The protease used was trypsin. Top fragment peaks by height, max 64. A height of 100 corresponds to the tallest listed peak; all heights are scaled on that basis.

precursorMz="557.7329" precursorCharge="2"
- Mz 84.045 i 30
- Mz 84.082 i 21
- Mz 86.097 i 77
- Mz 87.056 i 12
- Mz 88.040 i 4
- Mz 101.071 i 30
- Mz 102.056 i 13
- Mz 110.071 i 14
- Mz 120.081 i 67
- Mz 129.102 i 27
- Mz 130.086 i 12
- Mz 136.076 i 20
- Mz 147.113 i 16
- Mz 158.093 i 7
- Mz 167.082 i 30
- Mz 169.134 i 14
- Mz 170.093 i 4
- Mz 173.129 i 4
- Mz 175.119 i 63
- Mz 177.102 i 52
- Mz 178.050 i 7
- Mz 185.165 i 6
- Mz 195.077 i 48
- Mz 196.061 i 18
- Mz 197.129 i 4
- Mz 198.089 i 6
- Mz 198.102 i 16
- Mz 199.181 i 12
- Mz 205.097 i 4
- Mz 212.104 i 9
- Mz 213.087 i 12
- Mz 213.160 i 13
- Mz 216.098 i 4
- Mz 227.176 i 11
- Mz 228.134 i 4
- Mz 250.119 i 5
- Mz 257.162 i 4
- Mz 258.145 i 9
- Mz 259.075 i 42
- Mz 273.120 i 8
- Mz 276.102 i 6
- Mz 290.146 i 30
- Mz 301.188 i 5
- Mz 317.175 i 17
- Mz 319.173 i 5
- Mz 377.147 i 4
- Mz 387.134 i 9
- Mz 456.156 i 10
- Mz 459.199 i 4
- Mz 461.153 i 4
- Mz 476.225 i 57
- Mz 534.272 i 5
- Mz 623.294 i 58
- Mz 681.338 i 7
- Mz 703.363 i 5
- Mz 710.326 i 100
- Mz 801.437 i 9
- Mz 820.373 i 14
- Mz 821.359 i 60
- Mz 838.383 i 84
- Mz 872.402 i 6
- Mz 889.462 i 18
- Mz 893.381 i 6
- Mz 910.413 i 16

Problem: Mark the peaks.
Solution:
  84.045 imm. E-H2O
  88.040 imm. D
  101.071 imm. Q
  102.056 a1
  120.081 imm. F
  158.093 y1-NH3
  175.119 y1
  198.089 internal QS-H2O
  213.087 b2-CH4SO
  216.098 internal QS
  259.075 b2-H2O
  273.120 y2-NH3
  276.102 internal M(ox)Q
  290.146 y2
  377.147 a3
  387.134 b3-H2O
  459.199 y3-NH3
  476.225 y3
  623.294 y4
  710.326 y5
  820.373 y6-H2O
  821.359 y6-NH3
  838.383 y6

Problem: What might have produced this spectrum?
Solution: EM(ox)QSFWDR (0.99)

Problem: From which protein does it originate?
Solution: Uncharacterized protein (O17462), residues 64 to 71 (not unique: other genes encoding it, 1).

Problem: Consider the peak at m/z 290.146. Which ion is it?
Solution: m/z 290.146 corresponds to y2, i.e. the last 2 residues (DR), charge 1+.

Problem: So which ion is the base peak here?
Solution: mz=710.326; ion=y5; description=the last 5 residues (SFWDR), charge 1+

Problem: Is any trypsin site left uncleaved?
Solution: The peptide contains none.